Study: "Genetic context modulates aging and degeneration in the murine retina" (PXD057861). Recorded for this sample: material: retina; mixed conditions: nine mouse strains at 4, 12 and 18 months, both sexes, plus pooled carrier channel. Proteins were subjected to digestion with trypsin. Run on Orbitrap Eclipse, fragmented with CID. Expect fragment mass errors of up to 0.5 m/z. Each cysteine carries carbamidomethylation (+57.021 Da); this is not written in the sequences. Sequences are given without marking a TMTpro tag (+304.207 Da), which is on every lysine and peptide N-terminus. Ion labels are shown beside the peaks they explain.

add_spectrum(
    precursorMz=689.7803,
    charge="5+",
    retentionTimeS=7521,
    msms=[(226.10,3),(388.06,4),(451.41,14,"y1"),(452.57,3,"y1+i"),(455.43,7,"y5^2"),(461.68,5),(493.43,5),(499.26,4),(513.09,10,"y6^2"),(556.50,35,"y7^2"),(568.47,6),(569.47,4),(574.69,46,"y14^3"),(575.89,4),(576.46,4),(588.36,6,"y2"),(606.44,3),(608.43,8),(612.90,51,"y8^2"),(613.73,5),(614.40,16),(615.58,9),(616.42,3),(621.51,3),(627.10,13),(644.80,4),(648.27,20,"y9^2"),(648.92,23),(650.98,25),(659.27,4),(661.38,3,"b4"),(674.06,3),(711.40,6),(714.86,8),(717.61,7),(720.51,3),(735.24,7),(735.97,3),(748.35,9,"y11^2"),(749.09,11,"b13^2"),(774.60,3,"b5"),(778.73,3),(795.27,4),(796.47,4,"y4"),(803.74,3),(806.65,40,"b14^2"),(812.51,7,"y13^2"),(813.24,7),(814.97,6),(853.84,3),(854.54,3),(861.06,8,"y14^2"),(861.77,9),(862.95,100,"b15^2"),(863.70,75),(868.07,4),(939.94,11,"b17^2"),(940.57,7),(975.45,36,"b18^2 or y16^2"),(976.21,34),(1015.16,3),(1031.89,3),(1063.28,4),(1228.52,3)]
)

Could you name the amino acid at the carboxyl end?
K, that is, lysine.

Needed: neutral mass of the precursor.
3443.865 Da, from (m/z − 1.00728) × 5.

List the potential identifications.
1. VADALASAAGHLDDLPGALSALSDLHAHK: 0.99

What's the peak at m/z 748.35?
Peak m/z 748.35 -> y11^2: the last 11 residues (LSALSDLHAHK), charge 2+.

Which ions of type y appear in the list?
y1, y2, y4, y5, y6, y7, y8, y9, y11, y13 and y14.

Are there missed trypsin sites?
No missed cleavages.

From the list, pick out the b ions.
b4, b5, b13, b14, b15 and b17.